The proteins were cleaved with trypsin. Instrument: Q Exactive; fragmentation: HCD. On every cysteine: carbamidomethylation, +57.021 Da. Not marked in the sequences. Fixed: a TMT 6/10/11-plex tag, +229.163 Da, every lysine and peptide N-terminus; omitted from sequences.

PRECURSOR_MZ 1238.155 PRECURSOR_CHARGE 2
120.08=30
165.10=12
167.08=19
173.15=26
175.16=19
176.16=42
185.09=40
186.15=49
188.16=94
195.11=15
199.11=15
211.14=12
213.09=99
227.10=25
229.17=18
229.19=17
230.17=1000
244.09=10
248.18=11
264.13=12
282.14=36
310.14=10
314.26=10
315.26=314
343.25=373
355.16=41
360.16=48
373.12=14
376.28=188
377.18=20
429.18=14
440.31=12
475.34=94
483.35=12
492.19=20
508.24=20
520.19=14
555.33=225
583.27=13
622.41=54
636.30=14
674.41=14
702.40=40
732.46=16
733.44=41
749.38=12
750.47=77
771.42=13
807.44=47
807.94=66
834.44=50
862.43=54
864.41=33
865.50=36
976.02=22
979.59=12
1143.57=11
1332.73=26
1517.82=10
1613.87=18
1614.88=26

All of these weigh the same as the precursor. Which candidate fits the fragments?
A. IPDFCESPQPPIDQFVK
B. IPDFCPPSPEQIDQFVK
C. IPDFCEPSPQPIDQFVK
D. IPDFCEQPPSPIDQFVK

Best fit: B
b and y ions matched in the spectrum: 12 for A, 14 for B, 12 for C and 12 for D.

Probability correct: 99%
Annotation: imm(F) = 120.08; int. PS-H2O = 167.08; int. PS = 185.09; int. PP = 195.11; int. PE-CO = 199.11; int. PD = 213.09; int. PE = 227.10; whole tag = 230.17; int. DQ = 244.09; int. PPS-H2O = 264.13; int. PPS = 282.14; a1 = 315.26; b1 = 343.25; int. PEQ = 355.16; int. PDF = 360.16; y1 = 376.28; b2 = 440.31; y2 = 475.34; int. PPSPE = 508.24; int. PDFC = 520.19; b3 = 555.33; int. PEQID = 583.27; y3 = 622.41; int. PPSPEQ = 636.30; a4 = 674.41; b4 = 702.40; y4-H2O = 732.46; y4-NH3 = 733.44; y4 = 750.47; y12 2+ = 807.44; y12 2+ isotope = 807.94; a5 = 834.44; b5 = 862.43; y5 = 865.50; b8 = 1143.57; y9 = 1332.73; y12 = 1613.87; y12 isotope = 1614.88